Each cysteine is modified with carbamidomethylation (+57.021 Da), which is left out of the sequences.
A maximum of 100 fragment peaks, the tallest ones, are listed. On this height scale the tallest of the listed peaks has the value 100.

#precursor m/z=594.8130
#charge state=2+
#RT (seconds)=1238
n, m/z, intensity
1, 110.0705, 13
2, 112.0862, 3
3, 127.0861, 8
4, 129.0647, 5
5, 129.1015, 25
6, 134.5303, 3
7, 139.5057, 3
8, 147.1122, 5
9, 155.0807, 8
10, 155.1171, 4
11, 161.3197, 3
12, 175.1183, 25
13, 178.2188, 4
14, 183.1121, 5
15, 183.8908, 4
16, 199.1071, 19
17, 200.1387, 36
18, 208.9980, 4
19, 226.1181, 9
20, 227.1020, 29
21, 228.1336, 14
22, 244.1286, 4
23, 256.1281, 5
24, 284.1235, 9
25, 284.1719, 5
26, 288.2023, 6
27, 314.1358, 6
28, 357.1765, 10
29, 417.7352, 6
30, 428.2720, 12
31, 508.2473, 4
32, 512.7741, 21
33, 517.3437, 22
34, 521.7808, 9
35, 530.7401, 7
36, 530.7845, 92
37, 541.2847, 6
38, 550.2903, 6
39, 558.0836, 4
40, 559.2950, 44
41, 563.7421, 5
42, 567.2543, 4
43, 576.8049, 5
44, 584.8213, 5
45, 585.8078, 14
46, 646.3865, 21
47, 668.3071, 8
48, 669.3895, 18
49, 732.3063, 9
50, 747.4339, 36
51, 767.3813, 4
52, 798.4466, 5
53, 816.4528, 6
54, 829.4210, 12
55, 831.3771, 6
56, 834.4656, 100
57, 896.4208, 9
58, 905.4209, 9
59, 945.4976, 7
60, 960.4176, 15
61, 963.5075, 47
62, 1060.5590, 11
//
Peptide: AGPESTETKIR (confidence 99%)
Theoretical neutral mass: 1187.6146 Da
Precursor mass error: -2.7 ppm
Share of listed intensity explained: 64%
Backbone bonds with an ion: 9 of 10
Source protein: Cell division protein FtsA (ftsA, A5FIX0)
Protein's organism: Flavobacterium johnsoniae
What each peak is:
112.0862 → Imm-R-NH3
127.0861 → internal GP-CO
129.0647 → b2
155.0807 → internal GP
175.1183 → y1
199.1071 → internal PE-CO
226.1181 → b3
227.1020 → internal PE
284.1235 → internal GPE
288.2023 → y2
314.1358 → internal PES
417.7352 → y7++
517.3437 → y4
521.7808 → y9-H2O++
530.7845 → y9++
550.2903 → y10-H2O++
559.2950 → y10++
585.8078 → parent-H2O++
646.3865 → y5
747.4339 → y6
816.4528 → y7-H2O
834.4656 → y7
945.4976 → y8-H2O
963.5075 → y8
1060.5590 → y9
Further peaks fit a co-eluting peptide: NIEVSGEM[Oxidation]HR [z=2] - b2 228.1336, b3 357.1765, y6 732.3063, y7 831.3771, y8 960.4176

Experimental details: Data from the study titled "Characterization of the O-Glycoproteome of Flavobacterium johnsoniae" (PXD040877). Sample origin: Flavobacterium johnsoniae UW101. Experimental condition: strain: UW101; extract: SDS-PAGE gel bands, trypsin digest. The digest was prepared with trypsin. The mass spectrometer was Orbitrap Fusion Lumos.